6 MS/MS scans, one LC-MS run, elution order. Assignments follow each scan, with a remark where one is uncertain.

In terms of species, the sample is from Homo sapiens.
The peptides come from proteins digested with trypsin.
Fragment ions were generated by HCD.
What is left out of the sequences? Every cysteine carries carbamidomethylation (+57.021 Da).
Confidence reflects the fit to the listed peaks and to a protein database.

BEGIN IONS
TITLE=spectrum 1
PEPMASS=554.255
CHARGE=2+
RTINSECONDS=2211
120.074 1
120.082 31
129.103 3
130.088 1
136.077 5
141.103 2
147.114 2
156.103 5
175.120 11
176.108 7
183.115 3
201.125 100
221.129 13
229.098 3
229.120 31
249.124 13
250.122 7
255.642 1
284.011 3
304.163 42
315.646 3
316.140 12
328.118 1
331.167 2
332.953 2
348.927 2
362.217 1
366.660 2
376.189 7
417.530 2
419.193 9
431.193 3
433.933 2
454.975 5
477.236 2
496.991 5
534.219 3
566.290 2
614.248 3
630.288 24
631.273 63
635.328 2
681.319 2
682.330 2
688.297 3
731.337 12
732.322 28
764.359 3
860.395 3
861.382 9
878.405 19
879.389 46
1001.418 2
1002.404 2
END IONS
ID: DIFTPN(deam)DER
Confidence: secure, 99%
Chemical formula: C47H70N12O19; Protein match: Exocyst complex component 1 (EXOC1, Q9NV70); Neutral mass: 1106.495 Da; Order not fixed by the main ion series: D1-I2
Assigned peaks: 175.12 -> y1; 304.16 -> y2; 419.19 -> y3; 534.22 -> y4; 631.27 -> y5; 316.14 -> y5(2+); 732.32 -> y6; 366.66 -> y6(2+); 879.39 -> y7; 229.12 -> b2; 376.19 -> b3; 477.24 -> b4; 614.25 -> y5-NH3; 861.38 -> y7-H2O; 431.19 -> y7-H2O(2+); 201.13 -> a2; 221.13 -> internal-FT-CO; 249.12 -> internal-FT; 328.12 -> internal-PN(deam)D; 120.08 -> imm. F

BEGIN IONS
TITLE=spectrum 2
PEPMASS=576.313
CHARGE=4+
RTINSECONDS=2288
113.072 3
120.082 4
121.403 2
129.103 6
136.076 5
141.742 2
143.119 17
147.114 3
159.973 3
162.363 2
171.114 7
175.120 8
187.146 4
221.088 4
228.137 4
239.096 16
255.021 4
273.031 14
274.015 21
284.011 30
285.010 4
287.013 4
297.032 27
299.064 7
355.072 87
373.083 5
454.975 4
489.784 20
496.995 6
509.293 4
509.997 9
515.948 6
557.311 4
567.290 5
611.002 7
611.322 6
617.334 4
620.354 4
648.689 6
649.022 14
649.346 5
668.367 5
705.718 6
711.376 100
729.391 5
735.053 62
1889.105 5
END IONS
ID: VAGMLQRPDQLDKVEQYRR
Confidence: probable, 90%
Chemical formula: C98H164N32O30S; Protein match: Exocyst complex component 3 (EXOC3, O60645); Neutral mass: 2301.223 Da; Order not fixed by the main ion series: Q6-D12, K13-R18
Assigned peaks: 175.12 -> y1; 489.78 -> y7(2+); 611.00 -> y14(3+); 648.69 -> y15(3+); 711.38 -> y17(3+); 735.05 -> y18(3+); 171.11 -> b2; 228.14 -> b3; 143.12 -> a2; 136.08 -> imm. Y; 649.02 -> y15(3+) M+1

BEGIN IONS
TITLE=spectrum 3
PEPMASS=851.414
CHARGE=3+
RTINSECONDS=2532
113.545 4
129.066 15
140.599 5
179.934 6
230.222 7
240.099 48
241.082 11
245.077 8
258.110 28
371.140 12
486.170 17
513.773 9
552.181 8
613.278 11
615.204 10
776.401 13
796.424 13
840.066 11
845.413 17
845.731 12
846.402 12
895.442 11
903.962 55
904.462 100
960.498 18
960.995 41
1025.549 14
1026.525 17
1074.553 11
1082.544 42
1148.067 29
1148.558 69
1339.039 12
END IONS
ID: EQMDQISESN(deam)HLIHLSNTNNVK
Confidence: favoured, 75%
Not ruled out: EQMDQ(deam)ISESNHLIHLSNTNNVK, outside chance, 15%
The fragments leave the site open.
Protein match: Exocyst complex component 1 (EXOC1, Q9NV70); Neutral mass: 2551.220 Da
Assigned peaks under the best match: 776.40 -> y7; 1026.53 -> y9; 513.77 -> y9(2+); 796.42 -> y14(2+); 904.46 -> y16(2+); 961.00 -> y17(2+); 1082.54 -> y19(2+); 1148.07 -> y20(2+); 258.11 -> b2; 895.44 -> y16-H2O(2+); 240.10 -> b2-H2O; 241.08 -> b2-NH3; 371.14 -> b3-H2O; 486.17 -> b4-H2O; 615.20 -> b5-NH3; 845.41 -> prec-H2O(3+); 845.73 -> prec-NH3(3+)

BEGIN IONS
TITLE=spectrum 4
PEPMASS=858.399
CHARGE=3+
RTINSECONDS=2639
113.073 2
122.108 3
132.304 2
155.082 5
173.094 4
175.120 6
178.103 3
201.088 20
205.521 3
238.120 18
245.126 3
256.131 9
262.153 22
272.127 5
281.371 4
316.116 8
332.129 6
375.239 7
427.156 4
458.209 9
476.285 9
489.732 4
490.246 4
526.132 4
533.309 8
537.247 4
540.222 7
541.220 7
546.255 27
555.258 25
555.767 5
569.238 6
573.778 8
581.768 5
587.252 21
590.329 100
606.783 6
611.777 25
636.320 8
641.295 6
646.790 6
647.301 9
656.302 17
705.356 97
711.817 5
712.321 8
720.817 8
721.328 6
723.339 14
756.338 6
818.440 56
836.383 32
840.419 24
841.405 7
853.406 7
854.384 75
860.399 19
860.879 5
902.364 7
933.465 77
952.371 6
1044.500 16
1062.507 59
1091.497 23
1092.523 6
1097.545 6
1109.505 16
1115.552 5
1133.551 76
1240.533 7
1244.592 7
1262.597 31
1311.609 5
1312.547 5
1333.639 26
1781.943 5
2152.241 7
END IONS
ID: LQ(deam)QHQSMPGTMAEAEDLDGGTLSR
Confidence: uncertain, 40%
Not ruled out: LQQHQ(deam)SMPGTMAEAEDLDGGTLSR, outside chance, 30%; LQQ(deam)HQSMPGTMAEAEDLDGGTLSR, outside chance, 30%
The fragments leave the site open.
Protein match: Exocyst complex component 1 (EXOC1, Q9NV70); Neutral mass: 2572.175 Da
Assigned peaks under the best match: 175.12 -> y1; 262.15 -> y2; 375.24 -> y3; 476.29 -> y4; 533.31 -> y5; 590.33 -> y6; 705.36 -> y7; 818.44 -> y8; 933.47 -> y9; 1062.51 -> y10; 1133.55 -> y11; 1262.60 -> y12; 1333.64 -> y13; 860.40 -> y17(2+); 636.32 -> b5; 723.34 -> b6; 854.38 -> b7; 1109.51 -> b10; 555.26 -> b10(2+); 1240.53 -> b11; 656.30 -> b12(2+); 720.82 -> b13(2+); 756.34 -> b14(2+); 245.13 -> y2-NH3; 1044.50 -> y10-H2O; 1115.55 -> y11-H2O; 1244.59 -> y12-H2O; 490.25 -> b4-H2O; 836.38 -> b7-H2O; 1091.50 -> b10-H2O; 546.26 -> b10-H2O(2+); 611.78 -> b11-H2O(2+); 647.30 -> b12-H2O(2+); 711.82 -> b13-H2O(2+); 155.08 -> internal-PG; 173.09 -> internal-AE-CO; 201.09 -> internal-AE; 238.12 -> internal-PGT-H2O; 256.13 -> internal-PGT; 272.13 -> internal-AEA; 316.12 -> internal-AED; 332.13 -> internal-MAE; 458.21 -> internal-PGTMA; 587.25 -> internal-PGTMAE; 712.32 -> b13-H2O(2+) M+1

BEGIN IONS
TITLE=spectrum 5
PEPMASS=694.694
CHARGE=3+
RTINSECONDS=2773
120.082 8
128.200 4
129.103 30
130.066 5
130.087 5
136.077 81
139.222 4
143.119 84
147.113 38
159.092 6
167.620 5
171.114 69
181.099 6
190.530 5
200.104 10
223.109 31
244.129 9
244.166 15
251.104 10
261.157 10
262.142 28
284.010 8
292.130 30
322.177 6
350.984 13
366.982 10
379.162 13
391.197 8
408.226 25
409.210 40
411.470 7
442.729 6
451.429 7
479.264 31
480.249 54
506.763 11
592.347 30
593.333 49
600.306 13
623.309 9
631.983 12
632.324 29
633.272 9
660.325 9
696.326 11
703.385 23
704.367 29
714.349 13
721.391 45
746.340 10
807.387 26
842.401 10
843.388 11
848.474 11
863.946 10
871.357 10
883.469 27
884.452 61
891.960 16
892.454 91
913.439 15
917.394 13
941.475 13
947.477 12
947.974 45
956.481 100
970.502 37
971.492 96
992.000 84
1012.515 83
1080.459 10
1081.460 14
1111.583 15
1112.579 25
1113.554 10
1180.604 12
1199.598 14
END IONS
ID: VAQGIREEEVSYQLAFN(deam)K
Confidence: secure, 98%
Chemical formula: C92H144N24O31; Protein match: Exocyst complex component 1 (EXOC1, Q9NV70); Neutral mass: 2081.060 Da; Order not fixed by the main ion series: R6-E8
Assigned peaks: 147.11 -> y1; 262.14 -> y2; 409.21 -> y3; 480.25 -> y4; 593.33 -> y5; 721.39 -> y6; 884.45 -> y7; 442.73 -> y7(2+); 971.49 -> y8; 1199.60 -> y10; 600.31 -> y10(2+); 807.39 -> y13(2+); 863.95 -> y14(2+); 892.45 -> y15(2+); 956.48 -> y16(2+); 992.00 -> y17(2+); 171.11 -> b2; 883.47 -> b8; 1012.52 -> b9; 506.76 -> b9(2+); 1111.58 -> b10; 129.10 -> y1-H2O; 130.09 -> y1-NH3; 244.13 -> y2-H2O; 391.20 -> y3-H2O; 704.37 -> y6-NH3; 947.48 -> y16-H2O(2+); 947.97 -> y16-NH3(2+); 1180.60 -> b11-H2O; 143.12 -> a2; 200.10 -> internal-AQ; 223.11 -> internal-SY-CO; 251.10 -> internal-SY; 292.13 -> internal-YQ; 379.16 -> internal-SYQ; 120.08 -> imm. F; 136.08 -> imm. Y

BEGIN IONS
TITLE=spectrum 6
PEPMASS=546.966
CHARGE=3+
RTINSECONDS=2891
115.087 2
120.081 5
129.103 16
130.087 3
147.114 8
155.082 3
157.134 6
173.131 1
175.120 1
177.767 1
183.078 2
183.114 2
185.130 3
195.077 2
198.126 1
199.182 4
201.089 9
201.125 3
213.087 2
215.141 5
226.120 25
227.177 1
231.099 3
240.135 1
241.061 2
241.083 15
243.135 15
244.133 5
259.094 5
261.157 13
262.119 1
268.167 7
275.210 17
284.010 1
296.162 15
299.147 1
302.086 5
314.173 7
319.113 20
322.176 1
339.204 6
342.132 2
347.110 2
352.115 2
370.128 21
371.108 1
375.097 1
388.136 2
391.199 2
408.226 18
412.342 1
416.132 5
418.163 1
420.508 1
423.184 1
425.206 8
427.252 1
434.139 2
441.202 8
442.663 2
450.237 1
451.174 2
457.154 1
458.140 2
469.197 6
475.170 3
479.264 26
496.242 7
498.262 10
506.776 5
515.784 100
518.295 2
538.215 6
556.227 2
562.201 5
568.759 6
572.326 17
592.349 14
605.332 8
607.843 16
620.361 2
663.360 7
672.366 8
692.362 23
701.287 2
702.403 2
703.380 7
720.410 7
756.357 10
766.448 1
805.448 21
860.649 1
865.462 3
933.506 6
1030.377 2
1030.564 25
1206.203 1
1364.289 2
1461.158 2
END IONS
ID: (pyro)-QALEALPQLSSGADKK
Confidence: secure, 99%
Chemical formula: C71H119N19O25; Protein match: Exocyst complex component 2 (EXOC2, Q96KP1); Neutral mass: 1637.876 Da; Order not fixed by the main ion series: Q1-A2, G12-D14
Assigned peaks: 147.11 -> y1; 275.21 -> y2; 518.30 -> y5; 605.33 -> y6; 692.36 -> y7; 805.45 -> y8; 933.51 -> y9; 1030.56 -> y10; 515.78 -> y10(2+); 572.33 -> y11(2+); 607.84 -> y12(2+); 672.37 -> y13(2+); 183.08 -> b2; 296.16 -> b3; 425.21 -> b4; 496.24 -> b5; 129.10 -> y1-H2O; 130.09 -> y1-NH3; 506.78 -> y10-H2O(2+); 663.36 -> y13-H2O(2+); 155.08 -> a2; 268.17 -> a3; 157.13 -> internal-AL-CO; 173.13 -> internal-LS-CO; 183.11 -> internal-LS-H2O; 185.13 -> internal-AL; 198.13 -> internal-PQ-CO; 201.09 -> internal-EA; 201.13 -> internal-LS; 215.14 -> internal-LE-CO; 226.12 -> internal-PQ; 243.14 -> internal-LE; 244.13 -> internal-DK; 314.17 -> internal-ALE; 339.20 -> internal-LPQ